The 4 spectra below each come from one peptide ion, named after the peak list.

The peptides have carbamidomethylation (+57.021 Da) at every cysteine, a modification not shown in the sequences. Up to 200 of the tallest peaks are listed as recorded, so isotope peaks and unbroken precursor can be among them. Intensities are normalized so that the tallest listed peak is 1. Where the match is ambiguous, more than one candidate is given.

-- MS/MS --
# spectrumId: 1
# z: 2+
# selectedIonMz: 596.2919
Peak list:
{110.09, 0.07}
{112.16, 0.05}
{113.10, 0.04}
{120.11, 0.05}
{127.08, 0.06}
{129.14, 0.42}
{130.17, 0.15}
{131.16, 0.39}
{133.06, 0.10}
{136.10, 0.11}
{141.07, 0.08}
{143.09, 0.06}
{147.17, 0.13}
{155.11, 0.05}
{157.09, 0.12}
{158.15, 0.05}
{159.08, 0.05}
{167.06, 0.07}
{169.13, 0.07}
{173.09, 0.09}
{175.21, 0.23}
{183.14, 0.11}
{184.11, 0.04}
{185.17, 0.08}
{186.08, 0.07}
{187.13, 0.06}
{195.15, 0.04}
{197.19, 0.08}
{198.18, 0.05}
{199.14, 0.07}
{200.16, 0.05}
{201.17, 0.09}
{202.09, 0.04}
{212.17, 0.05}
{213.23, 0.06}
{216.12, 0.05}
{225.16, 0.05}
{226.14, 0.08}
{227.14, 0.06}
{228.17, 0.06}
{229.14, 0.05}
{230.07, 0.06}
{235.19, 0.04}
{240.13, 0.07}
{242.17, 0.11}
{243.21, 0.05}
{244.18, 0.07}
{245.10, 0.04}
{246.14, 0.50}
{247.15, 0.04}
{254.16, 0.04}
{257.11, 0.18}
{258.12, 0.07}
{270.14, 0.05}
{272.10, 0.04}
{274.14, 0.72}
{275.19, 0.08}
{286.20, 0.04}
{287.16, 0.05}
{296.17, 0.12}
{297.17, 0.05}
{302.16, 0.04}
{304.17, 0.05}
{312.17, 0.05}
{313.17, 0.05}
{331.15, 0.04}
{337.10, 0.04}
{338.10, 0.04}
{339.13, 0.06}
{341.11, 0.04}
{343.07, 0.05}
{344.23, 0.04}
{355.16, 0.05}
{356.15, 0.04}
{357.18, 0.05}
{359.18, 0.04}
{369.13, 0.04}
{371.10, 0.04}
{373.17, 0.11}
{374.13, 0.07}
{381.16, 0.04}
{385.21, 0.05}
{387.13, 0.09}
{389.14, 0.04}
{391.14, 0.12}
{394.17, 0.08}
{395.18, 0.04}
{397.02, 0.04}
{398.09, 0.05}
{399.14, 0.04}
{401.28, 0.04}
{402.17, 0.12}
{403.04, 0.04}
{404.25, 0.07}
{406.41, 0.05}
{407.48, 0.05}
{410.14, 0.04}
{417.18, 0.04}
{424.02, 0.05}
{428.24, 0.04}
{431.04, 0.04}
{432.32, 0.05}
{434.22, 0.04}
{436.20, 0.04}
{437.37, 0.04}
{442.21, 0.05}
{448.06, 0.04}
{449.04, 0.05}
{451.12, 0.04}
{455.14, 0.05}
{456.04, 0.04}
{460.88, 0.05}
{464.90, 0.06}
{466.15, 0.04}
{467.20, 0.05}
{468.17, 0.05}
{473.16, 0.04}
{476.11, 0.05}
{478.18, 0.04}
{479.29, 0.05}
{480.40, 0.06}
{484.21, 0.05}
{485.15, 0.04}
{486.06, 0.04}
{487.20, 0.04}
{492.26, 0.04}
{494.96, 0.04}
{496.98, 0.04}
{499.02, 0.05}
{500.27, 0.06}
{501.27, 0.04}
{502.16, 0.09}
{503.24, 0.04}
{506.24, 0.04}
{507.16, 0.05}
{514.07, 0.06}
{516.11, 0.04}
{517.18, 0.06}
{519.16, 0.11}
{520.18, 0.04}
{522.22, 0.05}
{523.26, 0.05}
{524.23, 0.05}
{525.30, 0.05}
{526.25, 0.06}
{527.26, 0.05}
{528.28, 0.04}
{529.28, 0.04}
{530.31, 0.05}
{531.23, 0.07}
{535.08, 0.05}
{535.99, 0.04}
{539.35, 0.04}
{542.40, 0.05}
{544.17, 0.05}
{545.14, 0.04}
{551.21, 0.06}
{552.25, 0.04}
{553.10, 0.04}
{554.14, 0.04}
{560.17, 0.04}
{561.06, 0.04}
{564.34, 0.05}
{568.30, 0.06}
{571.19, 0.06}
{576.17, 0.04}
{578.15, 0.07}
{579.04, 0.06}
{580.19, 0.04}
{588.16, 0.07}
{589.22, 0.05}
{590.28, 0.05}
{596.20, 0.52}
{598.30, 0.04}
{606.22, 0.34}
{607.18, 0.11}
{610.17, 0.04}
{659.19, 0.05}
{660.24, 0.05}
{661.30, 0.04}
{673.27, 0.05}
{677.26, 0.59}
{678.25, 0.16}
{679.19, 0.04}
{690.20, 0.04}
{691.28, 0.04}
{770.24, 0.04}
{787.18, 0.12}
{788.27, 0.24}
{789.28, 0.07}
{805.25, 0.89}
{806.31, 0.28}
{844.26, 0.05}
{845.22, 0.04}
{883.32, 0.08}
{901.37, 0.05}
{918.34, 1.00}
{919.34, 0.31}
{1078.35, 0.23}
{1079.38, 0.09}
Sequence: ICIQASQSER - 99%
Chemical formula: C47H82N16O18S; Precursor neutral mass: 1190.569 Da; Order not fixed by the main ion series: none
Peak assignments:
175.21 → y1
304.17 → y2
391.14 → y3
519.16 → y4
606.22 → y5
677.26 → y6
805.25 → y7
918.34 → y8
1078.35 → y9
274.14 → b2
387.13 → b3
673.27 → b6
157.09 → y1-H2O
373.17 → y3-H2O
502.16 → y4-NH3
788.27 → y7-NH3
246.14 → a2
520.18 → y4 iso1
607.18 → y5 iso1
678.25 → y6 iso1
789.28 → y7-NH3 iso1
806.31 → y7 iso1
919.34 → y8 iso1
1079.38 → y9 iso1

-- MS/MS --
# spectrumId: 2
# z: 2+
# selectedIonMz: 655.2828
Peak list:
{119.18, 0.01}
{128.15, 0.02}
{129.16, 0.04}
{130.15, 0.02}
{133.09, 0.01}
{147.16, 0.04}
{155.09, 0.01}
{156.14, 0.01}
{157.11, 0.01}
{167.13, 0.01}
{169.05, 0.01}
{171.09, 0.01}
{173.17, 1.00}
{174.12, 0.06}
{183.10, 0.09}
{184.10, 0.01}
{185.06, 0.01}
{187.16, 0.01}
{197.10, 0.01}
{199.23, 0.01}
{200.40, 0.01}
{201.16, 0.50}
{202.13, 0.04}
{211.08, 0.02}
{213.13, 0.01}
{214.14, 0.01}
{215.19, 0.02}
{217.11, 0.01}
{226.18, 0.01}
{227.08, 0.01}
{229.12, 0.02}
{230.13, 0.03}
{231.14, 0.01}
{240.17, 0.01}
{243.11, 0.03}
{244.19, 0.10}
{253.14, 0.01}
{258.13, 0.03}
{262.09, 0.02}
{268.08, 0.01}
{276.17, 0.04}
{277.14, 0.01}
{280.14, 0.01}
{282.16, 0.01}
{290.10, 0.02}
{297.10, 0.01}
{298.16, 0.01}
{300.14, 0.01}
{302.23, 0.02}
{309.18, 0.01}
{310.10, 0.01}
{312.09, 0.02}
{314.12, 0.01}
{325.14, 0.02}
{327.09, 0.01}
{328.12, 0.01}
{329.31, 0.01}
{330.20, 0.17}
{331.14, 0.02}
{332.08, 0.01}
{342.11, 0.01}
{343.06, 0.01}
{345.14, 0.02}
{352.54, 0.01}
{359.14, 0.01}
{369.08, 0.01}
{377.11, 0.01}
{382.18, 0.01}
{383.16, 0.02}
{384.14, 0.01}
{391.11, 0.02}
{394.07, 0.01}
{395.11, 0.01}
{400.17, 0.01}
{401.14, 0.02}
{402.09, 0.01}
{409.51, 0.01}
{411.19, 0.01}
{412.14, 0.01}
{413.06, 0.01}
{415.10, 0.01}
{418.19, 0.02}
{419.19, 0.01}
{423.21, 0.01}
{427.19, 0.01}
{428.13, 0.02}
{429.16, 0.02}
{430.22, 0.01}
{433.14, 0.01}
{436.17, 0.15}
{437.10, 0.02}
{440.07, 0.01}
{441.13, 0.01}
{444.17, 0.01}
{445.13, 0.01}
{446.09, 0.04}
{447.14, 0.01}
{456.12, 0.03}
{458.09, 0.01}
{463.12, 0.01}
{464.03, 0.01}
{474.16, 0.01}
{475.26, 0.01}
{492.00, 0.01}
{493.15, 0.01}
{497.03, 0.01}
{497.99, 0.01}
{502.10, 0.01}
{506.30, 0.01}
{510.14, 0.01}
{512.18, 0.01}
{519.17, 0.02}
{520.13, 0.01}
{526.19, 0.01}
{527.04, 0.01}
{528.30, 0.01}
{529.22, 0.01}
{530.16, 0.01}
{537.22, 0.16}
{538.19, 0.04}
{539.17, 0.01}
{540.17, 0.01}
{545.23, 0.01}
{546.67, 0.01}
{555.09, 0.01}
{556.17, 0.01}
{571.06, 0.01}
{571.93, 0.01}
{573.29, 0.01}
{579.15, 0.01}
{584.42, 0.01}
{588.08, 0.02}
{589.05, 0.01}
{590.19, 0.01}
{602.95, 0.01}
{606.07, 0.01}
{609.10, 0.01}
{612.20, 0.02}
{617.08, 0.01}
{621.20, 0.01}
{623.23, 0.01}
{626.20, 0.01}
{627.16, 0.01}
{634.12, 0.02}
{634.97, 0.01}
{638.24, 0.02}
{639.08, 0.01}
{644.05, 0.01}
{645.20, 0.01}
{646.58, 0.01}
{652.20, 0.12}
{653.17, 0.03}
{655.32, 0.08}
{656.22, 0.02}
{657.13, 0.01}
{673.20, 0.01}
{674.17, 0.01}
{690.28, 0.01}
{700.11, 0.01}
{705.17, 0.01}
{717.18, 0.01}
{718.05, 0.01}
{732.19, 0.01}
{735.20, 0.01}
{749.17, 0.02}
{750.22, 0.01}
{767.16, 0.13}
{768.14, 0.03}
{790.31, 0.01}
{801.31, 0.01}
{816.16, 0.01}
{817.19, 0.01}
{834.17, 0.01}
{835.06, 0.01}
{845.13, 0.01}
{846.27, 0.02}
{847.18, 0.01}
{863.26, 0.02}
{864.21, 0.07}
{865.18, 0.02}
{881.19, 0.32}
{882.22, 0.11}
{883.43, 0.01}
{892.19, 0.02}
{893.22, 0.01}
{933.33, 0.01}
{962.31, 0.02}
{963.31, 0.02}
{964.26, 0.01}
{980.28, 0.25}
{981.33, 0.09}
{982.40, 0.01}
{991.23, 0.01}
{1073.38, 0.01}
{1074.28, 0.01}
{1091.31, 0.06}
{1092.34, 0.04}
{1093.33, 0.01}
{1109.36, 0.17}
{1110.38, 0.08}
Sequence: SLEVNDDTCEK - 99%
Chemical formula: C51H84N14O24S; Precursor neutral mass: 1308.551 Da; Order not fixed by the main ion series: S1-L2
Peak assignments:
147.16 → y1
276.17 → y2
436.17 → y3
537.22 → y4
652.20 → y5
767.16 → y6
881.19 → y7
980.28 → y8
1109.36 → y9
201.16 → b2
330.20 → b3
129.16 → y1-H2O
258.13 → y2-H2O
863.26 → y7-H2O
864.21 → y7-NH3
963.31 → y8-NH3
1091.31 → y9-H2O
183.10 → b2-H2O
312.09 → b3-H2O
173.17 → a2
437.10 → y3 iso1
538.19 → y4 iso1
653.17 → y5 iso1
768.14 → y6 iso1
865.18 → y7-NH3 iso1
882.22 → y7 iso1
964.26 → y8-NH3 iso1
981.33 → y8 iso1
1110.38 → y9 iso1

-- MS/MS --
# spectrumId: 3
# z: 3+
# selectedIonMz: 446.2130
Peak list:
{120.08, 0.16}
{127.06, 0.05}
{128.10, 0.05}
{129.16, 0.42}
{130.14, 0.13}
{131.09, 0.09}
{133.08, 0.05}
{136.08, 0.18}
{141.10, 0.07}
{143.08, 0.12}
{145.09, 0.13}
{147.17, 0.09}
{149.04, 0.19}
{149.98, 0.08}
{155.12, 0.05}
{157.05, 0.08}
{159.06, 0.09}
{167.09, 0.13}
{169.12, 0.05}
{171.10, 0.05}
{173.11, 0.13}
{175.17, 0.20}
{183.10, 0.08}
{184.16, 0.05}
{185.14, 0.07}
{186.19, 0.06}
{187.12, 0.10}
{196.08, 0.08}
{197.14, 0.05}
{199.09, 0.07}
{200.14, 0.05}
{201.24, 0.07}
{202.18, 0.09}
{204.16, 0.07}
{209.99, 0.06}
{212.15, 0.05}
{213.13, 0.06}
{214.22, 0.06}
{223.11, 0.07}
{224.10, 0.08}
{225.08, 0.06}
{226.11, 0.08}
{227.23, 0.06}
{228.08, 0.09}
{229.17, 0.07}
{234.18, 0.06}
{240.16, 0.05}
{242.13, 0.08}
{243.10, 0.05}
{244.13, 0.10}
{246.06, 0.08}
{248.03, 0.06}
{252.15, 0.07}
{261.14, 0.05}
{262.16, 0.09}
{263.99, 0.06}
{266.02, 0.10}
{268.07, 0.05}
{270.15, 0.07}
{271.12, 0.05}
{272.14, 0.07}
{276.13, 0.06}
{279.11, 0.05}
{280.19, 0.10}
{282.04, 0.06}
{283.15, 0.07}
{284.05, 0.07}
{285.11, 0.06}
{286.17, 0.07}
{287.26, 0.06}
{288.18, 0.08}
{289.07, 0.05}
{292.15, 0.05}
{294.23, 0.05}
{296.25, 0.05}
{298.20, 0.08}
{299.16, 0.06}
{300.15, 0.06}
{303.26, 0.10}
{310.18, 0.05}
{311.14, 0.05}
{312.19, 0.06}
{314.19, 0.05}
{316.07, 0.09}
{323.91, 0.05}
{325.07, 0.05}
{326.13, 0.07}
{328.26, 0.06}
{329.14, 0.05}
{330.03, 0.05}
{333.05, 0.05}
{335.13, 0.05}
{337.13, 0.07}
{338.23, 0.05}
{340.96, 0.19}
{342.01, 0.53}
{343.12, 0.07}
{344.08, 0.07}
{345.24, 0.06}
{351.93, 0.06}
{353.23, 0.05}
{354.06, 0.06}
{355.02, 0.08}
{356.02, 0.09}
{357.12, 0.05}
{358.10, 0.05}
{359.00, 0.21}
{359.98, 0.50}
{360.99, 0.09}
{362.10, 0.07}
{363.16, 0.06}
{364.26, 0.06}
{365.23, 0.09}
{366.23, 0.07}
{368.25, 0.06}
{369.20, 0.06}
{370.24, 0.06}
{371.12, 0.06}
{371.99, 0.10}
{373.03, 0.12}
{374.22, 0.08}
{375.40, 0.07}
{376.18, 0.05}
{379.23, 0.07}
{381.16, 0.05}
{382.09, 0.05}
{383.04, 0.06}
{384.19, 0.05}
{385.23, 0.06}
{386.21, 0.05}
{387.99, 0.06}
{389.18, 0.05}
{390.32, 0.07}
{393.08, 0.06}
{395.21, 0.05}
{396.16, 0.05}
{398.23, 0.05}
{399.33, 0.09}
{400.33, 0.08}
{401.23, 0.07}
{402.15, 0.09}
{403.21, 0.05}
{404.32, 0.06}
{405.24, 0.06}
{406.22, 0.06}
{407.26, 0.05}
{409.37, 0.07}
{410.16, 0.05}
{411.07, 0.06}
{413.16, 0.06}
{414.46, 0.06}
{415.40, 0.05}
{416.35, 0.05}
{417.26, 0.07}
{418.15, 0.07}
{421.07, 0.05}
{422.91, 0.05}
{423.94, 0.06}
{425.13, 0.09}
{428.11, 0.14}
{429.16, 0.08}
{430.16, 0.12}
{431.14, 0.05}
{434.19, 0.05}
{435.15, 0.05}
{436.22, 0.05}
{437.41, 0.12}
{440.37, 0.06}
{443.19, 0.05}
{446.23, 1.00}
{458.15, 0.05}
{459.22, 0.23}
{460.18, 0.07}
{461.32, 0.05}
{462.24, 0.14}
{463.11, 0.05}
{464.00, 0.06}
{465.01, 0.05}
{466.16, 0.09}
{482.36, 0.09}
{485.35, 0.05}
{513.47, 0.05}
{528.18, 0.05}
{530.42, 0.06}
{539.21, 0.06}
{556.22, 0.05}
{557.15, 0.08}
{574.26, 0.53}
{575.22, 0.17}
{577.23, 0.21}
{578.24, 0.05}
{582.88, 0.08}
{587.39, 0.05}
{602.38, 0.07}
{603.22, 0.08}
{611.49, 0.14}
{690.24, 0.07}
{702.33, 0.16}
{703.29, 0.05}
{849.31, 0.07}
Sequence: N[+0.9840]GSNNFKN[+0.9840]GNIR - 95%
Chemical formula: C54H85N19O21; Precursor neutral mass: 1335.617 Da; Order not fixed by the main ion series: N1-S3, N4-F6, G9-N10
Peak assignments:
175.17 → y1
288.18 → y2
459.22 → y4
574.26 → y5
702.33 → y6
359.98 → y9+++
145.09 → a2 or y2++
120.08 → imm. F
460.18 → y4 iso1
575.22 → y5 iso1
703.29 → y6 iso1

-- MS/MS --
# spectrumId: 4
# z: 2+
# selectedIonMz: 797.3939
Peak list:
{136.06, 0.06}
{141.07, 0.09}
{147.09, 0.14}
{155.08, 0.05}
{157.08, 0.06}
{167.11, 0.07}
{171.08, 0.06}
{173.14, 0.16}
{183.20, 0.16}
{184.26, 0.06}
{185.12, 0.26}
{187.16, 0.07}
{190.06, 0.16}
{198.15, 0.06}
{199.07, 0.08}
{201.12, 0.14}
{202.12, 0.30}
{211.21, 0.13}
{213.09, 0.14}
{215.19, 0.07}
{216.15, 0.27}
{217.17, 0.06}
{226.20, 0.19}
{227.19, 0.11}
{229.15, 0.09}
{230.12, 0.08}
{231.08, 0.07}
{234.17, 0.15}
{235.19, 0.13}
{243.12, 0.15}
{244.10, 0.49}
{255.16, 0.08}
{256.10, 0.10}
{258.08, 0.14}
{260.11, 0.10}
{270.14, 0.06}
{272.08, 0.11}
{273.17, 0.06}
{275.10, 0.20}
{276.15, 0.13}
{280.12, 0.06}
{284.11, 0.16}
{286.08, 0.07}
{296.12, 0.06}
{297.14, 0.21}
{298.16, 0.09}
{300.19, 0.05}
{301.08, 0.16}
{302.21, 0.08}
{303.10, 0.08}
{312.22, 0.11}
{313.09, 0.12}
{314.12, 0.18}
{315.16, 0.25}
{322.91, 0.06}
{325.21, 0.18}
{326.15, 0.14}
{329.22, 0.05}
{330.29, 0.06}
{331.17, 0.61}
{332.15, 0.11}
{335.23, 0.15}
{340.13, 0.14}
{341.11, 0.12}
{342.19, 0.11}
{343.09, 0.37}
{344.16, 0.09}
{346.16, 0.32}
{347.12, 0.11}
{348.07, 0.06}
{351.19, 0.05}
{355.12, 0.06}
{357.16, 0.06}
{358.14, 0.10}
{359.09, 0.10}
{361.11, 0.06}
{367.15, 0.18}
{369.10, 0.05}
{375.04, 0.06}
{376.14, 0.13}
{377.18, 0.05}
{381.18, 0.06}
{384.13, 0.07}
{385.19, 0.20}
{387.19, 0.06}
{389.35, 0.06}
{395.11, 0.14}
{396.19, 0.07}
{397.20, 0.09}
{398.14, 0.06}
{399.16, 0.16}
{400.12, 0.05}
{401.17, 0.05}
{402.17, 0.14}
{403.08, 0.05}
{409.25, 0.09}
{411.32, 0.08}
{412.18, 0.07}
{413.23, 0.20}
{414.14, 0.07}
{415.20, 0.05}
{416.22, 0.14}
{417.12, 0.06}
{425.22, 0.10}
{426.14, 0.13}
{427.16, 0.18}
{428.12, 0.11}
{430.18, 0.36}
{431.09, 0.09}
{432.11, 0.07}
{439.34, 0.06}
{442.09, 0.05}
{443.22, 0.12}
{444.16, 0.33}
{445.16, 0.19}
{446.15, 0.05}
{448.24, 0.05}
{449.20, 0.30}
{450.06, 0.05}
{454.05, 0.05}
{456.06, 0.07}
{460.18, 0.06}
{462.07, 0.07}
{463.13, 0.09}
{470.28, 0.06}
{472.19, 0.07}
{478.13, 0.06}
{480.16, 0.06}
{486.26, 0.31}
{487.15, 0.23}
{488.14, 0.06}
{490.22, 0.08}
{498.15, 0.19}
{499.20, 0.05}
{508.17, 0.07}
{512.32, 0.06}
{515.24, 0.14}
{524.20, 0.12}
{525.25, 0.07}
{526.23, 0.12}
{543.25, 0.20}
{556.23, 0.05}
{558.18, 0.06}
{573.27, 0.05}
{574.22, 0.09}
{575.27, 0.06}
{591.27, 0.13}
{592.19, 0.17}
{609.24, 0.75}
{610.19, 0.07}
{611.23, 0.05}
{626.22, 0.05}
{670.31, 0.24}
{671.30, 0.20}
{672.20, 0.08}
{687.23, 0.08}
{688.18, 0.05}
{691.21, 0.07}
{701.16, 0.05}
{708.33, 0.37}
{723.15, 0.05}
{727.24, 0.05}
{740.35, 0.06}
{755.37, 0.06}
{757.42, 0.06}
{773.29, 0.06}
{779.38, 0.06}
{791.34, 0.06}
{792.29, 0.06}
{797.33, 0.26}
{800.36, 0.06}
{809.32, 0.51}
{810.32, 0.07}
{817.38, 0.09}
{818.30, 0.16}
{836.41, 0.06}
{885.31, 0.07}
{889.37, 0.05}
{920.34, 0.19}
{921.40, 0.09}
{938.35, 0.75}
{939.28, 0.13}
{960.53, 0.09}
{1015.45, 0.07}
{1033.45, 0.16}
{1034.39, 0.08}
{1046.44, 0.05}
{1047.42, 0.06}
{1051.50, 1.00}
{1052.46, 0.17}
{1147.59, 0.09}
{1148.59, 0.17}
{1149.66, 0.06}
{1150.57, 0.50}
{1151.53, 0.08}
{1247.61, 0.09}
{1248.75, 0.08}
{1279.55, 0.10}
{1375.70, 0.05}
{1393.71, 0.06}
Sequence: ISNEVIETVCNTSK - 99%
Chemical formula: C65H112N18O26S; Precursor neutral mass: 1592.773 Da; Order not fixed by the main ion series: I1-S2
Peak assignments:
147.09 → y1
234.17 → y2
335.23 → y3
449.20 → y4
609.24 → y5
708.33 → y6
809.32 → y7
938.35 → y8
1051.50 → y9
1150.57 → y10
1279.55 → y11
1393.71 → y12
201.12 → b2
315.16 → b3
444.16 → b4
543.25 → b5
216.15 → y2-H2O
591.27 → y5-H2O
592.19 → y5-NH3
791.34 → y7-H2O
792.29 → y7-NH3
920.34 → y8-H2O
1033.45 → y9-H2O
1375.70 → y12-H2O
297.14 → b3-H2O
426.14 → b4-H2O
427.16 → b4-NH3
526.23 → b5-NH3
173.14 → a2
416.22 → a4
515.24 → a5
757.42 → a7
450.06 → y4 iso1
610.19 → y5 iso1
810.32 → y7 iso1
939.28 → y8 iso1
1052.46 → y9 iso1
1151.53 → y10 iso1

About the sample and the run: The biological material was derived from Plasmodium berghei anka. Expect fragment mass errors of up to 0.5 m/z.